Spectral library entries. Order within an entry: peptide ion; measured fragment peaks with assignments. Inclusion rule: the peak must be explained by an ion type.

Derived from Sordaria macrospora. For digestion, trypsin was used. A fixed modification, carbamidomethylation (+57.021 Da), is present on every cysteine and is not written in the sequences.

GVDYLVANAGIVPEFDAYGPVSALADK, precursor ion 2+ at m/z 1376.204
1) {249.1592, 2} (int. YL-CO)
2) {251.1018, 1} (int. DY-CO)
3) {262.1398, 2} (y_2)
4) {272.1238, 5} (b_3)
5) {277.1555, 4} (int. YL)
6) {279.0980, 3} (int. DY)
7) {333.1778, 3} (y_3)
8) {356.1909, 2} (int. VANA)
9) {376.2198, 1} (int. YLV)
10) {392.1802, 6} (int. DYL)
11) {407.1932, 2} (a_4)
12) {435.1863, 3} (b_4)
13) {446.2610, 2} (y_4)
14) {489.1952, 2} (int. PEFD)
15) {491.2485, 6} (int. VDYL)
16) {517.2949, 1} (y_5)
17) {548.2724, 14} (b_5)
18) {560.2362, 2} (int. PEFDA)
19) {604.3256, 7} (y_6)
20) {647.3363, 7} (b_6)
21) {718.3766, 7} (b_7)
22) {800.4472, 12} (y_8)
23) {815.3906, 9} (b_8-NH3)
24) {832.4108, 2} (b_8)
25) {857.4743, 26} (y_9)
26) {886.4268, 11} (b_9-NH3)
27) {903.4590, 11} (b_9)
28) {943.4387, 10} (b_10-NH3)
29) {960.4778, 2} (b_10)
30) {1020.5302, 11} (y_10)
31) {1056.5256, 6} (b_11-NH3)
32) {1073.5566, 2} (b_11)
33) {1091.5662, 13} (y_11)
34) {1155.6028, 2} (b_12-NH3)
35) {1206.5994, 4} (y_12)
36) {1353.6436, 2} (y_13)
37) {1482.6978, 2} (y_14)
38) {1561.7257, 4} (y_15-H2O)
39) {1579.7655, 100} (y_15)
40) {1678.8259, 32} (y_16)
41) {1848.9247, 22} (y_18)
42) {1919.9564, 6} (y_19)
43) {2034.0043, 6} (y_20)
44) {2204.1177, 2} (y_22)
Est. probability: 0.99

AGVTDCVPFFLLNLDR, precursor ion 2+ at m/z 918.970
1) {133.0429, 2} (C(cam) immonium)
2) {175.1189, 9} (y_1)
3) {183.1121, 2} (int. VT-H2O)
4) {201.1233, 3} (int. VT)
5) {217.0815, 1} (int. TD)
6) {228.1334, 5} (b_3)
7) {240.1338, 1} (int. GVT-H2O)
8) {258.1447, 2} (int. GVT)
9) {276.0643, 2} (int. DC)
10) {290.1451, 1} (y_2)
11) {311.1698, 2} (b_4-H2O)
12) {329.1812, 3} (b_4)
13) {377.1115, 5} (int. TDC)
14) {392.1949, 1} (int. PFF)
15) {426.1954, 4} (b_5-H2O)
16) {444.2082, 2} (b_5)
17) {505.2781, 2} (int. PFFL)
18) {517.2728, 4} (y_4)
19) {586.2323, 4} (b_6-H2O)
20) {604.2377, 5} (b_6)
21) {630.3600, 5} (y_5)
22) {685.2981, 3} (b_7-H2O)
23) {703.3075, 3} (b_7)
24) {743.4340, 6} (y_6)
25) {890.5110, 2} (y_7)
26) {1037.5671, 1} (y_8)
27) {1117.6100, 1} (y_9-NH3)
28) {1134.6293, 100} (y_9)
29) {1233.6841, 4} (y_10)
30) {1393.7100, 2} (y_11)
31) {1508.7426, 3} (y_12)
Est. probability: 0.99

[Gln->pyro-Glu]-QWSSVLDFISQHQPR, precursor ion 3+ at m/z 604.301
1) {147.0763, 3} (int. SS-CO)
2) {157.0602, 7} (int. SS-H2O)
3) {159.1129, 8} (int. SV-CO)
4) {175.0714, 6} (int. SS)
5) {175.1190, 5} (y_1)
6) {185.1647, 3} (int. VL-CO)
7) {187.1073, 7} (int. SV)
8) {201.1241, 4} (int. IS)
9) {213.1576, 2} (int. VL)
10) {229.1178, 7} (int. LD)
11) {233.1641, 6} (int. FI-CO)
12) {235.1066, 7} (int. DF-CO)
13) {256.1292, 12} (int. SSV-H2O)
14) {261.1603, 2} (int. FI)
15) {263.1025, 8} (int. DF)
16) {266.1222, 3} (int. QH)
17) {270.1234, 42} (a_2)
18) {272.1711, 38} (y_2)
19) {274.1404, 4} (int. SSV)
20) {280.1071, 16} (b_2-H2O)
21) {298.1183, 45} (b_2)
22) {328.1861, 4} (int. VLD)
23) {383.2016, 2} (y_3-NH3)
24) {385.1505, 9} (b_3)
25) {400.2287, 17} (y_3)
26) {433.2357, 6} (y_7(2+))
27) {454.1725, 17} (b_4-H2O)
28) {472.1865, 2} (b_4)
29) {475.2546, 2} (int. VLDF)
30) {481.2175, 3} (int. SQHQ)
31) {506.7681, 13} (y_8(2+))
32) {537.2891, 32} (y_4)
33) {553.2402, 4} (b_5-H2O)
34) {564.2819, 16} (y_9(2+))
35) {571.2462, 3} (b_5)
36) {665.3429, 15} (y_5)
37) {670.3588, 9} (y_11(2+))
38) {713.8732, 4} (y_12(2+))
39) {734.3594, 2} (y_6-H2O)
40) {735.3515, 7} (y_6-NH3)
41) {752.3781, 100} (y_6)
42) {757.3933, 7} (y_13(2+))
43) {841.4192, 3} (y_14-H2O(2+))
44) {848.4255, 3} (y_7-NH3)
45) {865.4664, 28} (y_7)
46) {1012.5256, 24} (y_8)
47) {1127.5651, 32} (y_9)
48) {1240.6362, 63} (y_10)
Est. probability: 0.99